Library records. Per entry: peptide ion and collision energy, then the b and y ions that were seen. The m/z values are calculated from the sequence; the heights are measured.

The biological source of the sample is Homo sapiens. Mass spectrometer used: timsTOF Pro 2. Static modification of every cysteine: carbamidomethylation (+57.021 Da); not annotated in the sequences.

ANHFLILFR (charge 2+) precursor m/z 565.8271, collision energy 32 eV
322.187 679 y2
323.146 294 b3
435.271 783 y3
470.215 405 b4
548.355 424 y4
583.299 536 b5
661.440 999 y5
808.508 764 y6
809.467 333 b7
945.567 300 y7

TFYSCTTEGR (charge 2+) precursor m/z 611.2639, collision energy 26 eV
249.123 590 b2
361.183 500 y3
412.187 346 b3
462.231 695 y4
563.278 312 y5
723.309 507 y6
810.341 999 y7
973.404 413 y8
1120.473 237 y9

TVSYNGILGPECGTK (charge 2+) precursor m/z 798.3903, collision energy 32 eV
451.219 186 b4
465.213 894 y4
565.262 887 b5
594.255 577 y5
691.308 614 y6
735.367 608 b7
748.329 999 y7
848.451 571 b8
861.413 899 y8
905.473 589 b9
974.498 633 y9
1031.519 776 y10
1145.562 739 y11
1395.657 391 y13

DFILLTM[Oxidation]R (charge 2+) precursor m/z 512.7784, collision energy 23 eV
263.103 196 b2
376.187 999 b3
423.202 547 y3
489.271 378 b4
536.286 443 y4
649.370 800 y5
703.403 315 b6
762.454 318 y6
850.438 413 b7

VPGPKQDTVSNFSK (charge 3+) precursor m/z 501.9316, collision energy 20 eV
341.182 999 y6(2+)
461.753 669 b9(2+)
495.256 673 y4
513.249 604 y9(2+)
582.288 656 y5
625.822 525 y11(2+)
654.333 860 y12(2+)
681.357 265 y6
702.859 617 y13(2+)
782.404 491 y7
823.431 656 b8
897.431 182 y8
922.499 109 b9

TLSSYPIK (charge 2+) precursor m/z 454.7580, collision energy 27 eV
215.139 841 b2
260.197 97 y2
357.250 413 y3
520.313 219 y4
552.266 275 b5
607.345 392 y5
694.377 999 y6
807.461 449 y7

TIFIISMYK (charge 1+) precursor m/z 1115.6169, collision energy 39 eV
441.217 654 y3
475.292 999 b4
528.249 635 y4
641.333 703 y5
675.408 752 b6
806.448 740 b7

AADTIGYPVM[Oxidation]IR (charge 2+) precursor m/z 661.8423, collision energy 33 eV
258.108 604 b3
359.156 691 b4
529.262 752 b6
631.360 999 y5
794.423 370 y6
851.444 679 y7
964.528 142 y8
1180.603 413 y10

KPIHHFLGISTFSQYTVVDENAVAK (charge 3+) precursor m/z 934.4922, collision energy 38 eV
476.298 385 b4
502.298 356 y5
522.311 395 b9(2+)
565.827 887 b10(2+)
631.341 658 y6
668.841 526 y12(2+)
689.885 482 b12(2+)
733.401 999 b13(2+)
746.368 380 y7
785.891 707 y14(2+)
797.430 487 b14(2+)
836.415 580 y15(2+)
845.436 434 y8
873.509 307 b7
878.962 848 b15(2+)
929.486 302 b16(2+)
936.473 409 y17(2+)
944.505 366 y9
979.020 448 b17(2+)
1028.554 244 b18(2+)
1045.552 283 y10
1150.589 268 b20(2+)
1207.611 468 b21(2+)
1208.616 331 y11
1231.695 249 b11
1243.129 195 b22(2+)
1288.661 117 y23(2+)
1292.663 258 b23(2+)
1336.674 346 y12
1423.706 463 y13

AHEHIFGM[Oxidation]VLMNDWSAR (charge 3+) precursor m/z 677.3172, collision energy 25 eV
440.193 263 y7(2+)
519.267 253 y4
519.745 490 b9(2+)
546.269 342 y9(2+)
576.287 999 b10(2+)
588.289 290 b5
634.294 292 y5
641.807 626 b11(2+)
698.829 342 b12(2+)
735.357 297 b6
748.337 277 y6
756.342 323 b13(2+)
792.379 271 b7
849.382 545 b14(2+)
879.378 277 y7
939.414 357 b8
992.462 196 y8
1038.483 180 b9
1091.530 86 y9
1151.567 245 b10
1238.566 243 y10